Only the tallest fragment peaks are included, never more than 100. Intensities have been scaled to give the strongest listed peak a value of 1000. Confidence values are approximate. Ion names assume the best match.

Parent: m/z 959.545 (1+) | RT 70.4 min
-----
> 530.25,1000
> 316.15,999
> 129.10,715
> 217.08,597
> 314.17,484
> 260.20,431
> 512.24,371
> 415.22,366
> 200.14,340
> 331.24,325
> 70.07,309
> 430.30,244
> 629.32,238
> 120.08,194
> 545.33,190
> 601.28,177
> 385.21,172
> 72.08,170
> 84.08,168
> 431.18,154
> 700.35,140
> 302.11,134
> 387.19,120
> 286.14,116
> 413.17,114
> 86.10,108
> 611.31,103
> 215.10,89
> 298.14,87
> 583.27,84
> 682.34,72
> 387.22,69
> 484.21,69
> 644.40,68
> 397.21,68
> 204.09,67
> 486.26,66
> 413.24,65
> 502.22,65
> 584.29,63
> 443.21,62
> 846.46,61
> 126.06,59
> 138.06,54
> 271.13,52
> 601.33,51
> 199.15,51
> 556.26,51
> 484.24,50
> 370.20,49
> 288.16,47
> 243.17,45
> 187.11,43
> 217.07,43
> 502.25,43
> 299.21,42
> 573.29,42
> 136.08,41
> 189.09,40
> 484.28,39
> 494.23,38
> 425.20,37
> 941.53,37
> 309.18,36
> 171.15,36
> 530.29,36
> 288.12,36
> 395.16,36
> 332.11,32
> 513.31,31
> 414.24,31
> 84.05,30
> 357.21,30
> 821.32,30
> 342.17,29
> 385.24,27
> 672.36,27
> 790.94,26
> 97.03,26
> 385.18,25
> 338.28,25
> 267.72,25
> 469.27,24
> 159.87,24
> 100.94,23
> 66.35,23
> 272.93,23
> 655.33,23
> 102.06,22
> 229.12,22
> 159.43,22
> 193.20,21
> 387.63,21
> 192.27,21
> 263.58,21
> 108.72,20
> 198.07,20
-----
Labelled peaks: imm V = 72.08, imm E-H2O = 84.05, imm K-NH3 = 84.08, imm L/I = 86.10, imm E = 102.06, internal VV-CO = 171.15, internal VD-CO = 187.11, a2 = 189.09, internal VV = 199.15, internal AK = 200.14, internal VD = 215.10, b2 = 217.08, internal EV = 229.12, y2 = 260.20, internal DVA = 286.14, a3 = 288.16, internal VAK = 299.21, internal VVD = 314.17, b3 = 316.15, y3 = 331.24, internal VDVA = 385.21, a4 = 387.22, b4-H2O = 397.21, internal VVDV = 413.24, internal DVAK = 414.24, b4 = 415.22, y4 = 430.30, internal EVVD = 443.21, a5 = 502.25, b5-H2O = 512.24, b5 = 530.25, y5 = 545.33, b6-H2O = 611.31, b6 = 629.32, y6 = 644.40, a7 = 672.36, b7-H2O = 682.34, b7 = 700.35, precursor-H2O = 941.53
Putative IDs:
#1 SEVVDVAKL - 99%
Formula: C42H74N10O15 | Intensity explained: 66% | Cleavages seen: 6 of 8 | Precursor neutral mass: 958.538 Da

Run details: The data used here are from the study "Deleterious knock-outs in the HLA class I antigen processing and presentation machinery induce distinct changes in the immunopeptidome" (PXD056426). The sample under study is from Homo sapiens. Experimental condition: strain: HAP1; material: cultured cells; extract: HLA class I immunopeptides (W6/32 immunoprecipitation). Protease: none. The measurements used Q Exactive HF as the mass spectrometer and HCD for fragmentation.